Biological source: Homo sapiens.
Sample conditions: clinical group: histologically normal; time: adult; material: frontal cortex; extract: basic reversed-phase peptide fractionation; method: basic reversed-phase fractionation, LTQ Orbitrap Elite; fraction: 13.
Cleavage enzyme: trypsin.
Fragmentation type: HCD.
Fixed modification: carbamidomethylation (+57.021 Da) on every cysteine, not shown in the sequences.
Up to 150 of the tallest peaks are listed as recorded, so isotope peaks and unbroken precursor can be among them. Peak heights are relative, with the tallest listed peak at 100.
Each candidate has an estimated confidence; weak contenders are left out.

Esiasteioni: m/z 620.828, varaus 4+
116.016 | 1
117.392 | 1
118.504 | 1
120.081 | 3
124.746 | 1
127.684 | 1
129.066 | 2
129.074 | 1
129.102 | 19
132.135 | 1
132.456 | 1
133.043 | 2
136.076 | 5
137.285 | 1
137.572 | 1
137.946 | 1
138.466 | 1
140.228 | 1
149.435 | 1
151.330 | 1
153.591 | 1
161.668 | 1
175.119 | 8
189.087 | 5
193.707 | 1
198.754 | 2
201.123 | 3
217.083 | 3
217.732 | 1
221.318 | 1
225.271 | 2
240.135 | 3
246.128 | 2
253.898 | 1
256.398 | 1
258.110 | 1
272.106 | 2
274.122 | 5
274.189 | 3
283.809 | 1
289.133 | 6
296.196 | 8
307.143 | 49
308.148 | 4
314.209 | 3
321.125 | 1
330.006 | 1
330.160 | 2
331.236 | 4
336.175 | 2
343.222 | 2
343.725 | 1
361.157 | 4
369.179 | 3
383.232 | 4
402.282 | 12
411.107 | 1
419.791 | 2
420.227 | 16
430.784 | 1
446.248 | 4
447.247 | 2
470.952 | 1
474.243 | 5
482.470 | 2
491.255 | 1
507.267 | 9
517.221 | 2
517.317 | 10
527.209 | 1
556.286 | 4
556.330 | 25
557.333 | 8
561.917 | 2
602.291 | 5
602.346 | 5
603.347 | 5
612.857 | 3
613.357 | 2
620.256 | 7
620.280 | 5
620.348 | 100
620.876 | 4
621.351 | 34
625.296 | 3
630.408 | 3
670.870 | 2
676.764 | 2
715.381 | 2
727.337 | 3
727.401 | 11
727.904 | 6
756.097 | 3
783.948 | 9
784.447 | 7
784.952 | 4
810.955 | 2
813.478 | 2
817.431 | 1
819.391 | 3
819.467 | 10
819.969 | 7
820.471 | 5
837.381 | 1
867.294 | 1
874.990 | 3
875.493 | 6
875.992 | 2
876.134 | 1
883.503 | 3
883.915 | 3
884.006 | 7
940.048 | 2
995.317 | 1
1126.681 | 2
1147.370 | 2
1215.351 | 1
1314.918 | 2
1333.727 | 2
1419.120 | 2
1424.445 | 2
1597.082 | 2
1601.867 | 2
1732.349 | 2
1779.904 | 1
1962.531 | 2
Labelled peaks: 175.119 y1 +R, 274.189 y2 +V, 402.282 y3 +K, 517.317 y4 +D, 630.408 y5 +I, 612.857 y10^2, 217.083 b2 +SE, 602.291 b5 +KEQ, 189.087 a2, 120.081 F immonium, 136.076 Y immonium, 613.357 y10^2 iso1
Best candidate: SEKEQLQALNDRFAGYIDKVR (90%)
Calculated mass: 2479.2819 Da; Bonds covered: 8 of 20; Measured neutral mass: 2479.283 Da